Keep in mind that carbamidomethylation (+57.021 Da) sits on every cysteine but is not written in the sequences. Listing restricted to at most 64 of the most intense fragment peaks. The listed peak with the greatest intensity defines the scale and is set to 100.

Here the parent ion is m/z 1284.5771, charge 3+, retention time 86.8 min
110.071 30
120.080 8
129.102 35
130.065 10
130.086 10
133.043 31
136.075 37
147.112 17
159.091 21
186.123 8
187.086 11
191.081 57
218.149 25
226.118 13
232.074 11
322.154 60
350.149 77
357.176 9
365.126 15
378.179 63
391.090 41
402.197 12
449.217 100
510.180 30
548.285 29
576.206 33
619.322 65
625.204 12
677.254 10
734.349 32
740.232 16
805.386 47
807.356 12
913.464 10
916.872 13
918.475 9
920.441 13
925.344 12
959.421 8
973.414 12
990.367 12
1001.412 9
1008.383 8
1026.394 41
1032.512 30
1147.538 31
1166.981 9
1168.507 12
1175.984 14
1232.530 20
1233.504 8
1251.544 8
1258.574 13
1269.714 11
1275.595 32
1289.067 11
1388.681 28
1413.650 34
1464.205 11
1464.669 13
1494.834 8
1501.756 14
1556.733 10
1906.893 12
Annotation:
m/z 147.112: y1 +K
m/z 218.149: y2 +A
m/z 378.179: y3 +C
m/z 449.217: y4 +A
m/z 548.285: y5 +V
m/z 619.322: y6 +A
m/z 734.349: y7 +D
m/z 805.386: y8 +A
m/z 918.475: y9 +I
m/z 1032.512: y10 +N
m/z 1147.538: y11 +D
m/z 1275.595: y12 +Q
m/z 1388.681: y13 +L
m/z 1501.756: y14 +L
m/z 1906.893: y18
m/z 350.149: b2 +YW
m/z 510.180: b3 +C
m/z 625.204: b4 +N(deam)
m/z 740.232: b5 +D
m/z 925.344: b7 +GK
m/z 1026.394: b8 +T
m/z 916.872: b16++
m/z 973.414: b17++ +L
m/z 1175.984: b21++
m/z 1232.530: b22++ +L
m/z 1289.067: b23++ +L
m/z 129.102: y1-H2O
m/z 130.086: y1-NH3
m/z 1258.574: y12-NH3
m/z 1008.383: b8-H2O
m/z 1233.504: b11-H2O
m/z 1166.981: b21-H2O++
m/z 322.154: a2
m/z 186.123: int. GK
m/z 226.118: int. PGA
m/z 232.074: int. AC
m/z 357.176: int. LQD
m/z 391.090: int. CN(deam)D
m/z 402.197: int. DGKT
m/z 110.071: H immonium
m/z 133.043: C(cam) immonium
m/z 136.075: Y immonium
m/z 159.091: W immonium
Candidate sequences: {"YWCN(deam)DGKTPGAVNACHLSCSALLQDNIADAVACAK": "98%"}
Modified residues: deamidation on N4 | Formula: C161H251N47O55S4 | Mass error: -2.0 ppm | Matched intensity: 78% | Bond coverage: 22 of 34 | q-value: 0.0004 | Protein: Lysozyme C (LYZ, P61626) | Protein positions: 81-115 | Protein's organism: Homo sapiens | Neutral mass: 3850.709 Da

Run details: Species in the dataset: Mycobacterium tuberculosis and Homo sapiens. Protein digestion was performed with trypsin. MS instrument: Q Exactive | fragmentation: HCD.